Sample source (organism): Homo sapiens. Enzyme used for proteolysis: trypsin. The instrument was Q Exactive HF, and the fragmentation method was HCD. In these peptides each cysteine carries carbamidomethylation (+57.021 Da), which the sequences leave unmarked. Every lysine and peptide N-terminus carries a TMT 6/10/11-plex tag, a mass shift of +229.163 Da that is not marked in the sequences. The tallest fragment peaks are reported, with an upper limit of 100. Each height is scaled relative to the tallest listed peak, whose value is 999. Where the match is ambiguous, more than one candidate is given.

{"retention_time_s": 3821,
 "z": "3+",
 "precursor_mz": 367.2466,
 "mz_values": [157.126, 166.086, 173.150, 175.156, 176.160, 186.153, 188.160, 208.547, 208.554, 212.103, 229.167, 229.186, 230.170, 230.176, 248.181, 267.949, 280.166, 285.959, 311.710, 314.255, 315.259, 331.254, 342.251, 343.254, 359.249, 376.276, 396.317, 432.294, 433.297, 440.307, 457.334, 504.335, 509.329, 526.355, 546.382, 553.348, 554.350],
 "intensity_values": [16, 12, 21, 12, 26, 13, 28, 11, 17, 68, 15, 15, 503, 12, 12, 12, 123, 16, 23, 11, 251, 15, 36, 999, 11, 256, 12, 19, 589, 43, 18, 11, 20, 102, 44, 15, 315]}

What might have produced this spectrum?
#1 IPAVGGK - 85%

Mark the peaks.
y(1)	376.276
y(2)	433.297
b(1)	343.254
b(2)	440.307
y(1)-NH3	359.249
a(1)	315.259
whole tag	230.170

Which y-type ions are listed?
y1 and y2.